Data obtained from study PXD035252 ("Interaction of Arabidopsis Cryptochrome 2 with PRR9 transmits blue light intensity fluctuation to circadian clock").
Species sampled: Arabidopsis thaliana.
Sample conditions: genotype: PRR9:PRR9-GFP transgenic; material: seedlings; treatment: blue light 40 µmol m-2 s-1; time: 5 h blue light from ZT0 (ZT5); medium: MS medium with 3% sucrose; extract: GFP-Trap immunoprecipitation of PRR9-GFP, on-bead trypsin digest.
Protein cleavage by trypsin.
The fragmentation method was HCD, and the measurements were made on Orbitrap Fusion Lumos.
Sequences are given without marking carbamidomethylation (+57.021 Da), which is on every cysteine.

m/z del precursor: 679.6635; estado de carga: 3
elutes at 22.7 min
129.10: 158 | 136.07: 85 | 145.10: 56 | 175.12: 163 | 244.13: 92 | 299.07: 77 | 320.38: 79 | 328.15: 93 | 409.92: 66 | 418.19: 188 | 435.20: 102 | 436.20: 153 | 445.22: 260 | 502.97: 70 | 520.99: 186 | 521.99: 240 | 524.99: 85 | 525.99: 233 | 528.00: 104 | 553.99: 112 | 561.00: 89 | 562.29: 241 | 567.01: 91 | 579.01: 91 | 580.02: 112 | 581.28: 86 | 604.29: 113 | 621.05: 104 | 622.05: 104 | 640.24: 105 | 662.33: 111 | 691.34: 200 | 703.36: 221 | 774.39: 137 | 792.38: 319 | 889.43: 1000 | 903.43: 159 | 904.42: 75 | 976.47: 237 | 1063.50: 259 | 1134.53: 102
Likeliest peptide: AKETSSVAEASSPTESQATR
Confidence: 99%
Could also be: none
PTMs: none; Chemical formula: C81H137N25O36; Theoretical neutral mass: 2035.9658 Da; Precursor mass error: +1.4 ppm; Explained intensity: 53%; Cleavages seen: 11 of 19; Precursor neutral mass: 2035.969 Da; Stretches of unproven order: A1-S6, S16-T19
Labelled peaks:
129.10: 158 none | 136.07: 85 none | 145.10: 56 none | 175.12: 163 y1 | 244.13: 92 none | 299.07: 77 none | 320.38: 79 none | 328.15: 93 internal PTE | 409.92: 66 none | 418.19: 188 none | 435.20: 102 none | 436.20: 153 none | 445.22: 260 y8++ | 502.97: 70 none | 520.99: 186 none | 521.99: 240 none | 524.99: 85 none | 525.99: 233 none | 528.00: 104 none | 553.99: 112 none | 561.00: 89 none | 562.29: 241 y5 | 567.01: 91 none | 579.01: 91 none | 580.02: 112 none | 581.28: 86 none | 604.29: 113 b6 | 621.05: 104 none | 622.05: 104 none | 640.24: 105 none | 662.33: 111 none | 691.34: 200 y6 | 703.36: 221 b7 | 774.39: 137 b8 | 792.38: 319 y7 | 889.43: 1000 y8 | 903.43: 159 b9 | 904.42: 75 none | 976.47: 237 y9 | 1063.50: 259 y10 | 1134.53: 102 y11